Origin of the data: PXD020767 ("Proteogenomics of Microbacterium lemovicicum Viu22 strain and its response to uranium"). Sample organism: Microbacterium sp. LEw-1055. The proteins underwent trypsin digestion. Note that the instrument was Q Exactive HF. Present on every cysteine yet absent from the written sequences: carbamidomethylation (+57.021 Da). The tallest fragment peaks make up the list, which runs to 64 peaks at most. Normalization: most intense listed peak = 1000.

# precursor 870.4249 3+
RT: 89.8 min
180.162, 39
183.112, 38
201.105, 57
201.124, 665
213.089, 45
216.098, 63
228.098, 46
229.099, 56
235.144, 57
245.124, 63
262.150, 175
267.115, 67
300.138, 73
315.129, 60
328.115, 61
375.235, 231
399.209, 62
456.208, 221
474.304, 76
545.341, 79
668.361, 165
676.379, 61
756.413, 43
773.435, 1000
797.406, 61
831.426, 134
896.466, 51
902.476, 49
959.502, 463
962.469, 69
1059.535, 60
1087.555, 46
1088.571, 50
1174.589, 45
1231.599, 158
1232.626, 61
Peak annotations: internal PM-CO (201.11), a2 (201.12), internal PD (213.09), internal SQ (216.10), internal PM (229.10), y2-NH3 (245.12), y2 (262.15), internal PMA (300.14), internal QGE (315.13), internal PDD (328.12), y3 (375.24), b7²⁺ (399.21), internal PDDK (456.21), y4 (474.30), y5 (545.34), internal PDDKIV (668.36), y6 (676.38), y7-NH3 (756.41), y7 (773.44), b7 (797.41), b8 (896.47), y8 (902.48), y9 (959.50), b9 (1059.54), y10 (1087.56), y11 (1174.59), y12 (1231.60)
Possible peptides:
  DLPDDKIVYMSTGSQGEPMAVLSR - very high
Chemical formula: C111H181N29O39S2
Precursor mass error: +0.6 ppm
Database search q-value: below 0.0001
Protein match: Ribonuclease J (rnj, A0A2T7WX70)
Residues: 294-317
Measured neutral mass: 2608.253 Da
Residues whose order the peaks leave open: D1-I7, M10-T12, S23-R24